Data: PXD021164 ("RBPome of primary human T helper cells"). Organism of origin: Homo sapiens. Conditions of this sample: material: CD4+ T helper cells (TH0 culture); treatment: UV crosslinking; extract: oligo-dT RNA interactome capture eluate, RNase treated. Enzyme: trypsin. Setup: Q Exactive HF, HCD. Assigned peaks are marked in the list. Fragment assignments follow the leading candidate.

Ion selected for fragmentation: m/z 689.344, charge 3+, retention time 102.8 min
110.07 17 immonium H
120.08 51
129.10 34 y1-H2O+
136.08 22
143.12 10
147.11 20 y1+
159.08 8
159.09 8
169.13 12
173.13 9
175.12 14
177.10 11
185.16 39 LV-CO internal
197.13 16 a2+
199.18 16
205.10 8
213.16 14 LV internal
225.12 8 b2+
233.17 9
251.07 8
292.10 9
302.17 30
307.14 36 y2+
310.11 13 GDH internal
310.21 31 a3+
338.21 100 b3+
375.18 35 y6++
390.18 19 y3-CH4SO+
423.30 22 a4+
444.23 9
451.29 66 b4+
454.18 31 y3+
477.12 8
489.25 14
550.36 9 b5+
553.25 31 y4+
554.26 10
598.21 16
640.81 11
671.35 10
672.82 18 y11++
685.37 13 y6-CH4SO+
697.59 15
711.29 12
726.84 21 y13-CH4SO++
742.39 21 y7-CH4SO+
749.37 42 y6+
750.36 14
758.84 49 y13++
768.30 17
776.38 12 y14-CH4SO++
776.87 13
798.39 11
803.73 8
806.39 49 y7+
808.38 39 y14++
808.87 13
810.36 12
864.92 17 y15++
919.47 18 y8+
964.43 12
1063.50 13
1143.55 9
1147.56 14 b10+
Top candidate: (pyro)-QLILVGDHC(cam)QLGPVVM(ox)C(cam)K
Match confidence: high, 99%
Modified residues: cyclisation to pyroglutamate on the N-terminus, carbamidomethylation on C9, oxidation on M16 and carbamidomethylation on C17 | Protein: Regulator of nonsense transcripts 1 (UPF1, Q92900) | Residues: 667-684 | Order not fixed by the main ion series: Q1-L2, G6-D7, H8-Q10, P13-V14